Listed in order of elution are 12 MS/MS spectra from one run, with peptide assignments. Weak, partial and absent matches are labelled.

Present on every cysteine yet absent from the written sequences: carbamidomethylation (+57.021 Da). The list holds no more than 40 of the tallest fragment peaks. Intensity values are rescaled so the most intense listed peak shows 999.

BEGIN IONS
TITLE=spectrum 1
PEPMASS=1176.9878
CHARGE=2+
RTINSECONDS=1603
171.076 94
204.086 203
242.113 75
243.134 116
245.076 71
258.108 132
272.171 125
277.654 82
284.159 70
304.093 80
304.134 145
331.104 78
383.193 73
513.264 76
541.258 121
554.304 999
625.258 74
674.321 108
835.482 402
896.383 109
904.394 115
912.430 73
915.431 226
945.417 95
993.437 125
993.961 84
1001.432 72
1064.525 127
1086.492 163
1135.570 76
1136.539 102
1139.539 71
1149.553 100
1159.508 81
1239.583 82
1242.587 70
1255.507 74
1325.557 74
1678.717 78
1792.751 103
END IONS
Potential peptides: no reliable match
Observed mass: 2351.961 Da

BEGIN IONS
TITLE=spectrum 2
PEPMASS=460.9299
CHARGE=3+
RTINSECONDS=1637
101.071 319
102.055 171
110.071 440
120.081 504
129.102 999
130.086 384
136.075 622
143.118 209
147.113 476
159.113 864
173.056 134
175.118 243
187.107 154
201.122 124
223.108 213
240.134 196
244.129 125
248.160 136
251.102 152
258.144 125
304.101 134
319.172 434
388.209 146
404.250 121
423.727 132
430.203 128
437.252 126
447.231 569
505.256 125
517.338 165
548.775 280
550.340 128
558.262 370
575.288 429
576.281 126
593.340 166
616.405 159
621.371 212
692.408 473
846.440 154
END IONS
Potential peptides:
- VSHLLAALQQGSR via the M+1 peak - 90%
Elemental formula: C59H102N20O18; Monoisotopic mass: 1378.7681 Da; Observed mass: 1379.768 Da (M+1 peak); Residues whose order the peaks leave open: V1-S2, H3-L4, G11-S12
Peak assignments:
y1	175.118
y3	319.172
y4	447.231
y5	575.288
b2	187.107
b4	437.252
b5	550.340
b6	621.371
b7	692.408
y4-NH3	430.203
y5-NH3	558.262
a2	159.113
imm Q	101.071
imm H	110.071

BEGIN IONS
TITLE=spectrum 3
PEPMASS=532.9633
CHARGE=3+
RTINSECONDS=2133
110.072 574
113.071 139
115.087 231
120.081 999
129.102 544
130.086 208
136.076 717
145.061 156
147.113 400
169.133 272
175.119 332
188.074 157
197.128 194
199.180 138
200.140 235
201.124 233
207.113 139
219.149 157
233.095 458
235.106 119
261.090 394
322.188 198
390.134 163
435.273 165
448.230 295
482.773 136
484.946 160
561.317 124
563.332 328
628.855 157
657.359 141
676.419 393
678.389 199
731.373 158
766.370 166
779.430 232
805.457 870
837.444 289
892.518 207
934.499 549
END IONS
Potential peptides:
- GSPVGGHIINYLLEK - 90%
Elemental formula: C73H117N19O21; Monoisotopic mass: 1595.8671 Da; Observed mass: 1595.868 Da; Residues whose order the peaks leave open: G1-S2, G5-I8, N10-E14
Peak assignments:
y1	147.113
y6	779.430
y7	892.518
y11++	628.855
y12++	678.389
y13+++	484.946
b2	145.061
y1-H2O	129.102
y1-NH3	130.086
int. PVGGH	448.230
int. PVGGHI	561.317
imm H	110.072
imm Y	136.076
Likely interfering peptide: MEELQLFR, charge 2, m/z 533.27; its peaks: y1 175.119, b2 261.090, y2 322.188, b3 390.134, y3 435.273, y4 563.332, y5 676.419, y6 805.457, y7 934.499

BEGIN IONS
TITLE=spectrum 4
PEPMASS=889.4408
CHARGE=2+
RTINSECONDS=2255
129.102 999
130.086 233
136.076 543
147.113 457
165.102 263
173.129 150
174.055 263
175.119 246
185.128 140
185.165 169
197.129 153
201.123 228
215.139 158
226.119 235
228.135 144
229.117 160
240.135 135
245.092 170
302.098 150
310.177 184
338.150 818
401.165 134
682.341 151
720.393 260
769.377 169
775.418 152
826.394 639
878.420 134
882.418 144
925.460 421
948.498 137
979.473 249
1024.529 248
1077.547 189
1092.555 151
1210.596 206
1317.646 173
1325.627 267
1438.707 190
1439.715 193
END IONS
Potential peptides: no reliable match
Observed mass: 1776.867 Da

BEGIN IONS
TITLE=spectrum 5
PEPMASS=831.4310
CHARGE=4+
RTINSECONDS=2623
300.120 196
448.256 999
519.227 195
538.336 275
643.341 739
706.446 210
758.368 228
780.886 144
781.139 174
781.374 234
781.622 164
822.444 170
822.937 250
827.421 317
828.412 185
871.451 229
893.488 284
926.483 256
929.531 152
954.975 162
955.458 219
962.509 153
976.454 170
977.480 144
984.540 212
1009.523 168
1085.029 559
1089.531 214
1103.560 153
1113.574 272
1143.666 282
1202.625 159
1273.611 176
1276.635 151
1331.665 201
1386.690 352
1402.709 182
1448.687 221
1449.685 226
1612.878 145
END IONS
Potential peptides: unassigned
Observed mass: 3321.695 Da

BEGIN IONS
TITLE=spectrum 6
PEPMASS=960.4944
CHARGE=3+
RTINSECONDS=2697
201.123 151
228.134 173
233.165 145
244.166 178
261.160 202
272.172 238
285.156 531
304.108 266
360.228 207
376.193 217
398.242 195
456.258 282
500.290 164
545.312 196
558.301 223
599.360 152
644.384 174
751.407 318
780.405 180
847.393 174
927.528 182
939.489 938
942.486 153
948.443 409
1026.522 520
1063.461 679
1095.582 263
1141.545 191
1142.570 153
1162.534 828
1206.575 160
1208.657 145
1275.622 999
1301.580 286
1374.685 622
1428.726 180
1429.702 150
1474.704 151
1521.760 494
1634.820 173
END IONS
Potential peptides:
- QGGLIVVDNVLLNGSVCDPEEIATNPR - 60%
Observed mass: 2878.461 Da
Peak assignments:
y2	272.172
y5	558.301
y9	1026.522
y10	1141.545
y11	1301.580
Likely interfering peptide: GQVLFVLVDTNIEDNSR, charge 2, m/z 960.00; its peaks: b3 285.156, y3 376.193, b4 398.242, b5 545.312, y7 847.393, y8 948.443, y9 1063.461, y10 1162.534, y11 1275.622, y12 1374.685, y13 1521.760

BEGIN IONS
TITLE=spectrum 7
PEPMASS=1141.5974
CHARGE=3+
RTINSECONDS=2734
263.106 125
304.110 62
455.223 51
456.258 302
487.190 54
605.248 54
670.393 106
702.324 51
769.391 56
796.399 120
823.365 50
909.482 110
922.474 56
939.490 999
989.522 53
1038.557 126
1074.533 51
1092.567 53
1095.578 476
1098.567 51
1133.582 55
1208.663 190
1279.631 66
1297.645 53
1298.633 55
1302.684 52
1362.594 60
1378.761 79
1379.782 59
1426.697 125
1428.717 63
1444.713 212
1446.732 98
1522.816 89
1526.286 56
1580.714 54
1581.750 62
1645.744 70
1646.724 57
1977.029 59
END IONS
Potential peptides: no confident match
Observed mass: 3421.770 Da

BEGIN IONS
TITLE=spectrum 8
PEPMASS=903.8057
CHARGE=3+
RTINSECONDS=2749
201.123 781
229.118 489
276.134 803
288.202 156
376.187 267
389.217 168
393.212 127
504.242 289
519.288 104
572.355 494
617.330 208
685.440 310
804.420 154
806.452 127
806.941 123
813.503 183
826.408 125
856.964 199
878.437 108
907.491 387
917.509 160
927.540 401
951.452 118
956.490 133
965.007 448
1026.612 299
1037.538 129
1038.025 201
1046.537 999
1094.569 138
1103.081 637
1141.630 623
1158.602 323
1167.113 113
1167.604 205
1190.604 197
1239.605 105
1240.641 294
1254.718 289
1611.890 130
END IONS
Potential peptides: no reliable match
Observed mass: 2708.395 Da

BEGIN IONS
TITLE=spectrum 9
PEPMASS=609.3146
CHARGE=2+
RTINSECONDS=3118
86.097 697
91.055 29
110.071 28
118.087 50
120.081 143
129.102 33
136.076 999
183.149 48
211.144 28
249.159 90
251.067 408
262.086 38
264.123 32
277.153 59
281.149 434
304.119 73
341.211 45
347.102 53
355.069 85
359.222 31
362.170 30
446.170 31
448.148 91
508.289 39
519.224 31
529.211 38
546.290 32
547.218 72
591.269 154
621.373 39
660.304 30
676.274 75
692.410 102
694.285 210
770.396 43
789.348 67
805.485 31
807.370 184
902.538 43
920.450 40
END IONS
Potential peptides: unidentified
Observed mass: 1216.615 Da

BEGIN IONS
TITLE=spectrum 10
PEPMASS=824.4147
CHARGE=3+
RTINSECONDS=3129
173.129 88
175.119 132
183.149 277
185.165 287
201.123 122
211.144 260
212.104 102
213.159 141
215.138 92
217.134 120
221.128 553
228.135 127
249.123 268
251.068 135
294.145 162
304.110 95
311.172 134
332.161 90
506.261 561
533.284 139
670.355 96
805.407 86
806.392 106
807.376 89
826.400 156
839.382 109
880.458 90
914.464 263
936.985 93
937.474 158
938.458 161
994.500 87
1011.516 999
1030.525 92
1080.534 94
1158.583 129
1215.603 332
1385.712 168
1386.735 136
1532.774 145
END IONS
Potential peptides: unidentified
Observed mass: 2470.222 Da
Seems to contain ions of: NPVDGDIGAVFGLGFPPFHGGPFR, charge 3, m/z 824.08; its peaks: y1 175.119, b2 212.104, b3 311.172, y5 533.284, y8 914.464, b10 938.458, y9 1011.516, y10 1158.583, y11 1215.603, y13 1385.712, y14 1532.774

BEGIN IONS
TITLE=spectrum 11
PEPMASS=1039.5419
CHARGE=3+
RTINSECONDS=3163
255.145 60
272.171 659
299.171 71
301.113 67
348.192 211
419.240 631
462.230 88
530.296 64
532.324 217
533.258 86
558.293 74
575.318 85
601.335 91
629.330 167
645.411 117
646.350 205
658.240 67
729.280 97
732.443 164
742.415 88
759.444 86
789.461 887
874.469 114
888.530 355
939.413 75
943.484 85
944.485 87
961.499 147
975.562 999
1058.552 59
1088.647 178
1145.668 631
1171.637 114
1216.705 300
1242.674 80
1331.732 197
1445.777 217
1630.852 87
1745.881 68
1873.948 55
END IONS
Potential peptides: no peptide assigned
Observed mass: 3115.604 Da

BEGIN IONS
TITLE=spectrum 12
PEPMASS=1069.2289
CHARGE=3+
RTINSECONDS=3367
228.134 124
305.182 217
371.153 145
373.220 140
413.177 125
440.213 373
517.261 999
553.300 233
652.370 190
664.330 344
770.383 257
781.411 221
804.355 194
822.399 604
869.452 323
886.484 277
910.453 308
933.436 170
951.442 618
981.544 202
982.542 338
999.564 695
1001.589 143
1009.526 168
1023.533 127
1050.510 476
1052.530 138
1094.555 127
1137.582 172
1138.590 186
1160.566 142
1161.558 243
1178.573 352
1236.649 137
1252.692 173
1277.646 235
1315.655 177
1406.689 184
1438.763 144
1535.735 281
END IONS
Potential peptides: no peptide assigned
Observed mass: 3204.665 Da

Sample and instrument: Taxonomy: Pocillopora acuta. Conditions of this sample: material: whole larvae (pool of 10); time: stage 4 settler. Protein digestion was performed with trypsin. The measurements used Q Exactive HF as the mass spectrometer and HCD for fragmentation.